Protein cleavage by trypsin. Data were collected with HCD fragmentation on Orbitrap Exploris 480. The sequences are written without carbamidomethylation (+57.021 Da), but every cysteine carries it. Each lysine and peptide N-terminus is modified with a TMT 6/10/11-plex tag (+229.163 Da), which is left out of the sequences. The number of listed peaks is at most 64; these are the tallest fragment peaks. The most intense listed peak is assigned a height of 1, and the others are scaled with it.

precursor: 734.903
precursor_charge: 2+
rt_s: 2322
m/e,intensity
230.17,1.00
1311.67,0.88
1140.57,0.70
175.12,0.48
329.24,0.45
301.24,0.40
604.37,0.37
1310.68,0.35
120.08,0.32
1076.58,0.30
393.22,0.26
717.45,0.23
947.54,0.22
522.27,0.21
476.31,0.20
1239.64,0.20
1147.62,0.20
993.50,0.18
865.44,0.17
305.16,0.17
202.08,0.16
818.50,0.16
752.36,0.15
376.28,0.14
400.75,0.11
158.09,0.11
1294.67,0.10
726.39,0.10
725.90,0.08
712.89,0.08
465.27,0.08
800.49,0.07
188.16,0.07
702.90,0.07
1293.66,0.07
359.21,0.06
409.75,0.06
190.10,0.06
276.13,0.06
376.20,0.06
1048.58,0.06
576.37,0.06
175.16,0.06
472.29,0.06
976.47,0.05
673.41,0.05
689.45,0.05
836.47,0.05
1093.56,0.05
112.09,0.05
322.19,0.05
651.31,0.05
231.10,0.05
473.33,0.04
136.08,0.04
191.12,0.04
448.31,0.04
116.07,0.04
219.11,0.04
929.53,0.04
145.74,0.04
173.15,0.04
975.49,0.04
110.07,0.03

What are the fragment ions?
{"175.12": "y1 +R", "322.19": "y2 +F", "393.22": "y3 +A", "522.27": "y4 +E", "651.31": "y5 +E", "752.36": "y6 +T", "865.44": "y7 +L", "993.50": "y8 +Q", "1140.57": "y9 +F", "329.24": "b1 +V", "476.31": "b2 +F", "604.37": "b3 +Q", "717.45": "b4 +L", "818.50": "b5 +T", "947.54": "b6 +E", "1076.58": "b7 +E", "1147.62": "b8 +A", "158.09": "y1-NH3", "305.16": "y2-NH3", "376.20": "y3-NH3", "975.49": "y8-H2O", "976.47": "y8-NH3", "800.49": "b5-H2O", "929.53": "b6-H2O", "301.24": "a1", "448.31": "a2", "576.37": "a3", "689.45": "a4", "1048.58": "a7", "725.90": "p-H2O++", "726.39": "p-NH3++", "191.12": "internal AF-CO", "219.11": "internal AF", "231.10": "internal TE", "276.13": "internal FQ", "112.09": "imm(R-NH3)", "120.08": "imm(F)", "230.17": "cleaved tag"}

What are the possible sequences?
1) VFQLTEEAFR, probability 99%

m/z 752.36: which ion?
m/z 752.36 is y6: the last 6 residues (TEEAFR), charge 1+.

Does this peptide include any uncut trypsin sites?
None were missed.